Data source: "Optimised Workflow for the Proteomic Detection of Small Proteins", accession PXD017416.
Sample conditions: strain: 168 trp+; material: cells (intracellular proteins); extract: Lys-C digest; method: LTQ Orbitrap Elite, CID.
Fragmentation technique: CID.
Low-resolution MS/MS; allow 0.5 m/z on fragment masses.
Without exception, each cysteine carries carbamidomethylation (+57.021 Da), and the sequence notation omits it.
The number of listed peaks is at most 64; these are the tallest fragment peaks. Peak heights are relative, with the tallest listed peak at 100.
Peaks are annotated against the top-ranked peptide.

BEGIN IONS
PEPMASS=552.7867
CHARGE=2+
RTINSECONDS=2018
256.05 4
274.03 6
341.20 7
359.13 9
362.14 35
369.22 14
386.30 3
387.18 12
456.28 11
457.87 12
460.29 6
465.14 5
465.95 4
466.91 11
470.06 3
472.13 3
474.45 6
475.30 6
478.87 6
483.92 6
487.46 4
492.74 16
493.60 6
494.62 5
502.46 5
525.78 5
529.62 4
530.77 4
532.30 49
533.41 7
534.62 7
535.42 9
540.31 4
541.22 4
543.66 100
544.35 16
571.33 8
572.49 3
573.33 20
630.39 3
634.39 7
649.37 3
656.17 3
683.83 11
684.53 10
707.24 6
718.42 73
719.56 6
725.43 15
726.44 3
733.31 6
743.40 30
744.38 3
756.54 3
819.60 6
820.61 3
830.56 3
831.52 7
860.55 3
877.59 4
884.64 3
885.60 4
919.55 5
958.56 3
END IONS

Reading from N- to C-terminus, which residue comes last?
K = lysine.

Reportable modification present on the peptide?
Nope.

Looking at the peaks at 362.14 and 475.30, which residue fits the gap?
Observed difference: 113.16. Matching residue: leucine or isoleucine (L/I). Residue mass: 113.08.

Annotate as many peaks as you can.
362.14,y3
475.30,y4
532.30,y5
718.42,y6
831.52,y7
466.91,y8(2+)
274.03,b3
387.18,b4
573.33,b5
630.39,b6
743.40,b7
830.56,b8
958.56,b9
457.87,y8-18(2+)
256.05,b3-18
369.22,b4-18
725.43,b7-18
359.13,a4
543.66,prec-18(2+)
533.41,y5 isotope
719.56,y6 isotope
726.44,b7-18 isotope
744.38,b7 isotope

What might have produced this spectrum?
GDTLWGISQK
Match probability: 99%

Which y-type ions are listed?
y3, y4, y5, y6, y7 and y8.

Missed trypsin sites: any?
Count: 0.

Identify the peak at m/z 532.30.
You are looking at y5 at m/z 532.30, which corresponds to the last 5 residues (GISQK), charge 1+.